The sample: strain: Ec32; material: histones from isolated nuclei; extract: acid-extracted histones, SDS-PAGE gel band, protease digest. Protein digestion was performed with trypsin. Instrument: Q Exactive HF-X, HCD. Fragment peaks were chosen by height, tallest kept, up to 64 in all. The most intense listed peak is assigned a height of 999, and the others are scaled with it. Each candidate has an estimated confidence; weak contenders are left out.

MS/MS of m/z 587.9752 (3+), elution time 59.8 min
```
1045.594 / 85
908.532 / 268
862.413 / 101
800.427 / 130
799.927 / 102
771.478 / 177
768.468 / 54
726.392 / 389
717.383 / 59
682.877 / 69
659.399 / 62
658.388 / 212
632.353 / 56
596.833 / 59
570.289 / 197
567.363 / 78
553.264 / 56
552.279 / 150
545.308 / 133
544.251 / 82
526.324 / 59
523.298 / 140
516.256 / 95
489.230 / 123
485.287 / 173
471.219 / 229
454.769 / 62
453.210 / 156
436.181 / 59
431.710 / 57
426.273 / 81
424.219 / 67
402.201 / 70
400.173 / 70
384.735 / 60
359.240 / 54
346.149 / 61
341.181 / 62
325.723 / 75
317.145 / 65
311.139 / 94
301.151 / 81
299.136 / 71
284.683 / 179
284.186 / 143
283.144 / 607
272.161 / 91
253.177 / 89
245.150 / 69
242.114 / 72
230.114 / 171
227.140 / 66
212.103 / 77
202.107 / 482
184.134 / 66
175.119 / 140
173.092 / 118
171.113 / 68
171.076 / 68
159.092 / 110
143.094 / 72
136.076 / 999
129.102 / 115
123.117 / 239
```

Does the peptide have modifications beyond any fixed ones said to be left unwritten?
No modifications to list.

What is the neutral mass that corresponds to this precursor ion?
With 1.00728 as the proton mass, (m/z − 1.00728) × 3 = 1760.904 Da.

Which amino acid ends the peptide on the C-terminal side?
That is arginine (R).

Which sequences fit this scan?
YFSTAFHHILGEAIR
Match probability: 0.99
Runners-up: nothing close

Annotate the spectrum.
136.076 -> imm. Y, 171.113 -> internal-LG, 173.092 -> internal-TA, 175.119 -> y1, 283.144 -> a2, 311.139 -> b2, 359.240 -> y3, 454.769 -> y8++, 523.298 -> y9++, 545.308 -> y5, 596.833 -> y10++, 632.353 -> y11++, 658.388 -> y6, 682.877 -> y12++, 717.383 -> y13-H2O++, 726.392 -> y13++, 771.478 -> y7, 799.927 -> y14++, 800.427 -> y14++ M+1, 908.532 -> y8, 1045.594 -> y9

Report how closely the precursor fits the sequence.
The m/z should be 587.9739 in theory, so the error is +2.2 ppm.